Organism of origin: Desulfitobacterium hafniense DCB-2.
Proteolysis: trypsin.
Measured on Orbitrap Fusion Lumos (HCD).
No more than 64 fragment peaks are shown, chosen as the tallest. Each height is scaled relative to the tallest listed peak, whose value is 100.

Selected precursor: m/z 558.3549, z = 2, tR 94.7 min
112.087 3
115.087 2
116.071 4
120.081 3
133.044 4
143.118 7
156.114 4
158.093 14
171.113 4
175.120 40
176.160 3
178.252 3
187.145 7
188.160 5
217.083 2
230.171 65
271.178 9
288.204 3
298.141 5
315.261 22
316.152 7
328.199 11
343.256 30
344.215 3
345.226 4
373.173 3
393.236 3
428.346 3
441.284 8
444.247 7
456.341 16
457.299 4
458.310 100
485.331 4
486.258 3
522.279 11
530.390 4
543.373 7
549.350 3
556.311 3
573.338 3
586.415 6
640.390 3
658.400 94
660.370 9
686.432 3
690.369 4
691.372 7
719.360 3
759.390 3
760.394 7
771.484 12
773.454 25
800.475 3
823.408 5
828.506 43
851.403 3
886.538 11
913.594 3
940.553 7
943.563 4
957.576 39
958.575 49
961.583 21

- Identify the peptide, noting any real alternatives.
  - [+229.1629]-IISDLGLR - near certain

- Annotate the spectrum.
    112.087 imm R-NH3
  143.118 internal LG-CO
  158.093 y(1)-NH3
  171.113 internal LG
  175.120 y(1)
  230.171 intact tag
  271.178 y(2)-NH3
  288.204 y(2)
  298.141 internal ISD-H2O
  315.261 a(1)
  316.152 internal ISD
  328.199 y(3)-NH3
  343.256 b(1)
  345.226 y(3)
  373.173 internal SDLG
  428.346 a(2)
  441.284 y(4)-NH3
  456.341 b(2)
  458.310 y(4)
  543.373 b(3)
  549.350 precursor-H2O²⁺
  556.311 y(5)-NH3
  573.338 y(5)
  640.390 b(4)-H2O
  658.400 b(4)
  660.370 y(6)
  771.484 b(5)
  773.454 y(7)
  828.506 b(6)

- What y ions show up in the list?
  y1, y2, y3, y4, y5, y6 and y7.

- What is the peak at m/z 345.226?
  The signal at m/z 345.226 is annotated y(3): the last 3 residues (GLR), charge 1+.

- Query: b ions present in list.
  b1, b2, b3, b4, b5 and b6.